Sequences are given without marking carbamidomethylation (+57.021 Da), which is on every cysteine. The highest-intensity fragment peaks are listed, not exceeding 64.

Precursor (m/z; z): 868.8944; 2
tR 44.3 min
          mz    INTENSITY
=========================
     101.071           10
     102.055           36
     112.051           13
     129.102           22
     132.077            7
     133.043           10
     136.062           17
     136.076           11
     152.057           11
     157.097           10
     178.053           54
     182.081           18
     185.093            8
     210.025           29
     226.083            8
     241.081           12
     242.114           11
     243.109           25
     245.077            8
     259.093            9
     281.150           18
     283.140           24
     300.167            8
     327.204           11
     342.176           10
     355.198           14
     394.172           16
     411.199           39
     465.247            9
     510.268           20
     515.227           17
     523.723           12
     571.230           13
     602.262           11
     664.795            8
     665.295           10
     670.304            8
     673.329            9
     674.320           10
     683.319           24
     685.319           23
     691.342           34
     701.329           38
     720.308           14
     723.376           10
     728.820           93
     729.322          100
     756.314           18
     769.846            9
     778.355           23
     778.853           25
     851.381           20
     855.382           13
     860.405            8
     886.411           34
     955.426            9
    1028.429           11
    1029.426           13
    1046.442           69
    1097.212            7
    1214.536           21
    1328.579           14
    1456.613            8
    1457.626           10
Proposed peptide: SPGLCSVGQCPANQVY (confidence 99%)
Formula: C72H113N21O25S2; Calculated monoisotopic mass: 1735.7658 Da; Precursor error: +4.9 ppm; Explained intensity: 43%; Taxon: Homo sapiens; Cleavage: one end was not made by the enzyme; Stretches of unproven order: S1-P2, G8-Q9, P11-A12
Ion assignments:
1046.44  b10
411.20  int. PANQ
701.33  b7
691.34  y6
886.41  b9
283.14  int. PAN
683.32  b7-18
1214.54  b12
851.38  y7
510.27  int. PANQV
281.15  y2
182.08  y1
515.23  b5
1328.58  b13
355.20  b4
1029.43  b10-18 M+1
242.11  b3
136.08  imm(Y)
602.26  b6
327.20  a4
1028.43  b10-18
101.07  imm(Q)
157.10  a2
133.04  imm(C(cam))
342.18  int. NQV
674.32  y6-17
185.09  b2

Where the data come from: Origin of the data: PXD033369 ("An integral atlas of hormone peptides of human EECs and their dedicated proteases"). The sample is from Homo sapiens. The sample: genotype: PCSK1 and PCSK2 double knockout. Enzymatic digestion was performed using trypsin. Data acquired on Orbitrap Exploris 480.